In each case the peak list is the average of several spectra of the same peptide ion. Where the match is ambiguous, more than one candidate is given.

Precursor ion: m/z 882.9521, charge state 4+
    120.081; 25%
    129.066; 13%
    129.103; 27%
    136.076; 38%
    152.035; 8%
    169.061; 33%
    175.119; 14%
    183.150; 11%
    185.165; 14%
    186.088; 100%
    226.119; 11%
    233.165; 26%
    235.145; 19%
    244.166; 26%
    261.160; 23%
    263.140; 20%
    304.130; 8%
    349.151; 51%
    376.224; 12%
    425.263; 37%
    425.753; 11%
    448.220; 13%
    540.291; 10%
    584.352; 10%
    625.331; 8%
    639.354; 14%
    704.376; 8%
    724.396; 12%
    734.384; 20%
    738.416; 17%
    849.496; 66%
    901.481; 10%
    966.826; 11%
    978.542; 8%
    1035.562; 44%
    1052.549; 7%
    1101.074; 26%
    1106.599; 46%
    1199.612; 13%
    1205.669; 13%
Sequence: GQYVLVVDGSIPLKDN(+0.98)GIYC(+57.02)MVAGEPIVDHIR
Confidence in the match: strong
Competing matches: none
PTMs: deamidation on N16 and carbamidomethylation on C20
Molecular formula: C157H250N40O48S2
Theoretical neutral mass: 3527.7793 Da
Source protein: Hydrogenase-2 small chain (hybO, P69741)
Location: 111-142
Identified fragments: {"b2": 186.088, "y7": 849.496, "b3": 349.151, "y10": 1106.599, "y9": 1035.562, "Imm-Y": 136.076, "y3": 425.263, "b2-NH3": 169.061, "int. YV": 263.140, "int. YV-CO": 235.145, "y5": 639.354, "y1": 175.119, "y11": 1205.669, "y21(2+)": 1199.612, "b4": 448.220, "int. AG": 129.066, "int. YVL": 376.224, "y4": 540.291, "y8": 978.542}

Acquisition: The sample was taken from Escherichia coli. Fragmentation = HCD.